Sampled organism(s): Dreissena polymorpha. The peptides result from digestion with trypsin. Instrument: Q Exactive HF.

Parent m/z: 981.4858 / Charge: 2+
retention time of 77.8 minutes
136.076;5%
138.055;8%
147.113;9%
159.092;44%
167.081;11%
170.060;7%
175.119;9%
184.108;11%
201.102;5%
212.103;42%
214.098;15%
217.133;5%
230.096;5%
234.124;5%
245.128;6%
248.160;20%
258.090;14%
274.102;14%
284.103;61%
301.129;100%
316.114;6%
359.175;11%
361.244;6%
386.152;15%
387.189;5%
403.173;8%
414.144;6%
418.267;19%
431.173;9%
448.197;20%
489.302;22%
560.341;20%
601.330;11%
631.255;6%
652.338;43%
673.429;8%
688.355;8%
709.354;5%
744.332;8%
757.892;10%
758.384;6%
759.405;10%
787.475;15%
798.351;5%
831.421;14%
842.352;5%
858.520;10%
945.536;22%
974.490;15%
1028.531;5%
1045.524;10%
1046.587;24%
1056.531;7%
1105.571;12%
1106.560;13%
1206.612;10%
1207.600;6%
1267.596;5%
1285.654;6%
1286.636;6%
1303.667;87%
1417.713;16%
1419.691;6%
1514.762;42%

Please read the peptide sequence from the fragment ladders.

Precursor neutral mass is 1960.957 Da (m/z 981.4858, charge state 2+).

y ions in order from the C-terminus, measured from water plus a proton (19.018):
y1 147.113: +128.095 = K
y2 248.160: +101.047 = T
y3 361.244: +113.084 = L/I
y4 418.267: +57.023 = G
y5 489.302: +71.035 = A
y6 560.341: +71.039 = A
y7 673.429: +113.088 = L/I
y8 787.475: +114.046 = N
y10 945.536: +158.061 = possibly A + S, or G + T
y11 1046.587: +101.051 = T
y12 1206.612: +160.025 = C(+57.02)
y13 1303.667: +97.055 = P
y14 1417.713: +114.046 = N
y15 1514.762: +97.049 = P
Difference between MH+ and the last y ion: 447.20 = a gap of unknown composition

Stepping through the b ions from the N-terminus, beginning from a proton (1.007):
b2 301.129: +300.122 = possibly H + Y, or N + W
b3 448.197: +147.068 = F

Reading, N- to C-terminus: [300.122 Da]FPNPC(cam)T[158.061 Da]NLAAGLTK (unresolved stretches are given as masses). Each L may be isoleucine.

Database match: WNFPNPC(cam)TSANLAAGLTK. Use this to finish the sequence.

WN weighs 300.122, for the gap of 300.122.
SA weighs 158.069, for the gap of 158.061.
The whole peptide comes to 1960.947 Da, against 1960.957 measured.

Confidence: almost certain, 99%
Marked peaks: 147.113: y1+ | 159.092: immonium W | 184.108: PN-CO internal | 212.103: PN internal | 217.133: FP-CO internal | 230.096: PC(cam)-CO internal | 245.128: FP internal | 248.160: y2+ | 258.090: PC(cam) internal | 284.103: b2-NH3+ | 301.129: b2+ | 361.244: y3+ | 418.267: y4+ | 431.173: b3-NH3+ | 448.197: b3+ | 489.302: y5+ | 560.341: y6+ | 631.255: PC(cam)TSAN internal | 652.338: y13++ | 673.429: y7+ | 709.354: y14++ | 757.892: y15++ | 787.475: y8+ | 831.421: y16++ | 945.536: y10+ | 1046.587: y11+ | 1206.612: y12+ | 1285.654: y13-H2O+ | 1286.636: y13-NH3+ | 1303.667: y13+ | 1417.713: y14+ | 1514.762: y15+
Likely co-fragmented peptide: AMEAGGQTTFC(cam)LQMENMASQASPSIER/3 at m/z 982.44, with 175.119: y1+ | 601.330: y5+ | 759.405: y7+ | 974.490: y9+ | 1045.524: y10+